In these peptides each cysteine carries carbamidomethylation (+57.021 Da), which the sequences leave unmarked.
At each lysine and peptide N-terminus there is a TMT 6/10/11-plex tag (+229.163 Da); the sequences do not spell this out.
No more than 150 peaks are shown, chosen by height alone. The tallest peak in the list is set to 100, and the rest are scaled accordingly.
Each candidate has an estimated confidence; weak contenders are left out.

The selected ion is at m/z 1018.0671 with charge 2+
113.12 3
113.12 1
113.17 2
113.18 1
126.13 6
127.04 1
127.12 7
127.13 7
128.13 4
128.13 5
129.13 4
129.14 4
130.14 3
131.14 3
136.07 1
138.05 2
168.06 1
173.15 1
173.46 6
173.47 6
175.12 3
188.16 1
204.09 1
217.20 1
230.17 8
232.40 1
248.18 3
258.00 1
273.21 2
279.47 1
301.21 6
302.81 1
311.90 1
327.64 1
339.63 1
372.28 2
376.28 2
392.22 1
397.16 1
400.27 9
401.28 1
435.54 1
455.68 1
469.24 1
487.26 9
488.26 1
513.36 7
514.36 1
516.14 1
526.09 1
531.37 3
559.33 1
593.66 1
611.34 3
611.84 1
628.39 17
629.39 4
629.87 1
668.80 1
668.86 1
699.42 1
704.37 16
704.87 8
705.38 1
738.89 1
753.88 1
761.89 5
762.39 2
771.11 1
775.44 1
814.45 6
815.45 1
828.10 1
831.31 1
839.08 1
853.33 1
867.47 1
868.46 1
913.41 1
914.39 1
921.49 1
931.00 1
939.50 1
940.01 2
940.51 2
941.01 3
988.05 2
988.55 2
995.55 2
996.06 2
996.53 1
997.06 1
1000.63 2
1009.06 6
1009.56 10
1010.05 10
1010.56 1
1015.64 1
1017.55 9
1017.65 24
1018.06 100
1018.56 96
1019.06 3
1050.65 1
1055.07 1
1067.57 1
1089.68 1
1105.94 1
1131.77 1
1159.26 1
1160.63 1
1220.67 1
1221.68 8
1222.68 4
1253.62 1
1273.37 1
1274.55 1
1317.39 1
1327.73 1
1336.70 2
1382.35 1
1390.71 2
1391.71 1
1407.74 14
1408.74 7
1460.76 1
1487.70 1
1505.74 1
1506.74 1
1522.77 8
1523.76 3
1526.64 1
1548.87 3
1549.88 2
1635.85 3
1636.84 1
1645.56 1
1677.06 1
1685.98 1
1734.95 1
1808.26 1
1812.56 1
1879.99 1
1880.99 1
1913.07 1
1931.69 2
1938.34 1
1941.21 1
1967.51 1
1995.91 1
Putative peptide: AVIN[+0.9840]ADTFKEPSQR 99%
Mods: deamidation on N4
Theoretical neutral mass: 2034.1151 Da
Precursor error: +2.2 ppm
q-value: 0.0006
Protein: 60S ribosomal protein L27 (CTHT_0002720, G0RZE9)
Location: 93-106
Organism: Chaetomium thermophilum
Observed mass: 2034.120 Da
Residues the ladder does not order: T7-E10, P11-Q13
Peak labels: 175.12 [y1+], 487.26 [y4+], 1221.68 [y8+], 611.34 [y8++], 1336.70 [y9+], 668.86 [y9++], 1407.74 [y10+], 704.37 [y10++], 1522.77 [y11+], 761.89 [y11++], 1635.85 [y12+], 301.21 [b1+], 400.27 [b2+], 513.36 [b3+], 628.39 [b4+], 699.42 [b5+], 814.45 [b6+], 1548.87 [b10+], 931.00 [b13++], 1390.71 [y10-NH3+], 1505.74 [y11-NH3+], 273.21 [a1+], 372.28 [a2+], 1009.06 [precursor-H2O++], 1009.56 [precursor-NH3++], 1018.06 [precursor++], 230.17 [intact tag], 126.13 [reporter ion], 127.12 [reporter ion], 127.13 [reporter ion], 128.13 [reporter ion], 128.13 [reporter ion], 129.13 [reporter ion], 129.14 [reporter ion], 130.14 [reporter ion], 131.14 [reporter ion], 401.28 [b2+ 13C], 488.26 [y4+ 13C], 514.36 [b3+ 13C], 611.84 [y8++ 13C], 629.39 [b4+ 13C], 704.87 [y10++ 13C], 705.38 [y10++ 13C2], 762.39 [y11++ 13C], 815.45 [b6+ 13C], 1010.05 [precursor-NH3++ 13C], 1010.56 [precursor-NH3++ 13C2], 1018.56 [precursor++ 13C], 1019.06 [precursor++ 13C2], 1222.68 [y8+ 13C], 1391.71 [y10-NH3+ 13C], 1408.74 [y10+ 13C], 1506.74 [y11-NH3+ 13C], 1523.76 [y11+ 13C], 1549.88 [b10+ 13C], 1636.84 [y12+ 13C]

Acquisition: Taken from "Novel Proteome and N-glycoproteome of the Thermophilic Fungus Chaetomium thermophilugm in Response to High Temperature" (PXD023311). Sample organism: Thermochaetoides thermophila. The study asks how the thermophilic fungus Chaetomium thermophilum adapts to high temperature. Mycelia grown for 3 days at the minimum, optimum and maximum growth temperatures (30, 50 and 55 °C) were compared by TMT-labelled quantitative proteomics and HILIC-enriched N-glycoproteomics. Sample details: strain: CGMCC 3.17990; material: mycelium; medium: CCM medium; time: 3 days growth; temperature: 30, 50 and 55 °C mixed in one TMT set; fraction: 16. The sample was digested using trypsin. MS instrument: Q Exactive Plus | fragmentation: HCD.